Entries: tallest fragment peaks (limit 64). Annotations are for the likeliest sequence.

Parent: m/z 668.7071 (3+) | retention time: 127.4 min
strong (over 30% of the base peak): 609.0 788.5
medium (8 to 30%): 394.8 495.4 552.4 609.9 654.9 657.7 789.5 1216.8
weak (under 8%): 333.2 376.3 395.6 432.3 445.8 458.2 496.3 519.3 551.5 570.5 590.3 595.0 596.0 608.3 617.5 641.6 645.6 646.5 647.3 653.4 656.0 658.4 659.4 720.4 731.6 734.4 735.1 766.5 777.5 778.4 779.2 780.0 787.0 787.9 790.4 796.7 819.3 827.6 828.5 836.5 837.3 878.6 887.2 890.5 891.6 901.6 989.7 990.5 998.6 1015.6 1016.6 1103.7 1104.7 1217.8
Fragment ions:
333.2,y3
394.8,y8^2+
432.3,y4
495.4,b7^2+
519.3,y5
552.4,b8^2+
590.3,y6
609.0,b9^2+
657.7,b10^2+
720.4,b4
777.5,b5
778.4,b5 isotope
787.0,b13^2+
788.5,y8
789.5,y8 isotope
836.5,b14^2+
887.2,b15^2+
890.5,b6
891.6,b6 isotope
901.6,y9
989.7,b7
990.5,b7 isotope
1015.6,y10
1016.6,y10 isotope
1103.7,b8
1104.7,b8 isotope
1216.8,b9
1217.8,b9 isotope
Top hit: [TMT6plex]-NNYVGLVNIPTASVTGR
Conf.: 0.99
Error: -0.4 ppm; Explained intensity: 73%; Bond coverage: 12 of 16; Source protein: Ras GTPase-activating protein nGAP (RASAL2, Q9UJF2); Location: 244-260; Species: Homo sapiens; Observed mass: 2003.099 Da; Order taken from the database: N1-V4, G16-R17

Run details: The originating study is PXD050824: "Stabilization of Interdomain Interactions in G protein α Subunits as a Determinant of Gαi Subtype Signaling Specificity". Sample species: Homo sapiens. On-bead tryptic digestion of proximity-labeled proteins, TMT 11-plex labeling, high-pH reversed-phase fractionation into eight fractions; nanoLC C18 50 cm, Orbitrap Fusion with multinotch SPS-MS3 quantitation. Proteolytic enzyme: trypsin. MS/MS on Orbitrap Fusion, fragmentation by CID. Fragments were measured at unit resolution, so match them within 0.5 m/z.